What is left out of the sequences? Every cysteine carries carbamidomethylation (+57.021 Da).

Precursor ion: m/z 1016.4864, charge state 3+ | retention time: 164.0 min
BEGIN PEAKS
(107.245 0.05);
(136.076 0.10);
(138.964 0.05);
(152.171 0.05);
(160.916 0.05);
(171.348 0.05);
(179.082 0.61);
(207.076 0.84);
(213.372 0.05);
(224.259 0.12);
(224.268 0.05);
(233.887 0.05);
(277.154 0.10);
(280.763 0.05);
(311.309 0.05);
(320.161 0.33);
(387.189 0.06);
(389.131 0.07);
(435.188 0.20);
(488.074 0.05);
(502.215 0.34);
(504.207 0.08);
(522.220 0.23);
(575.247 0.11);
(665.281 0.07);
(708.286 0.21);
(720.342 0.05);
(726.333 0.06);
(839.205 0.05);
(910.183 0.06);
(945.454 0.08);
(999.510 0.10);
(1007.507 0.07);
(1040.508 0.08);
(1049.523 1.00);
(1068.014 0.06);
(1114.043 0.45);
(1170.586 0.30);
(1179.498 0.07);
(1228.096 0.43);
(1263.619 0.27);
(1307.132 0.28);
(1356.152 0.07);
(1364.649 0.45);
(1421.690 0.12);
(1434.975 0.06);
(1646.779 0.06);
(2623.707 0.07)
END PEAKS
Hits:
- (carb)-YIDSADLEPITSQEEPVRYHEAWQK - 90%
Elemental formula: C135H199N35O46
Monoisotopic mass: 3046.4308 Da
Organism: Homo sapiens
Explained peaks:
mz,ion
1049.523,y17(2+)
1114.043,y18(2+)
1170.586,y19(2+)
1228.096,y20(2+)
1263.619,y21(2+)
1307.132,y22(2+)
1364.649,y23(2+)
207.076,b1
320.161,b2
435.188,b3
522.220,b4
708.286,b6
1040.508,y17-H2O(2+)
504.207,b4-H2O
575.247,b5-H2O
179.082,a1
387.189,internal IDSA
389.131,internal DSAD
136.076,imm(Y)

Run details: The sample was sourced from Homo sapiens. The digestion used trypsin. Tandem mass spectra were obtained by HCD.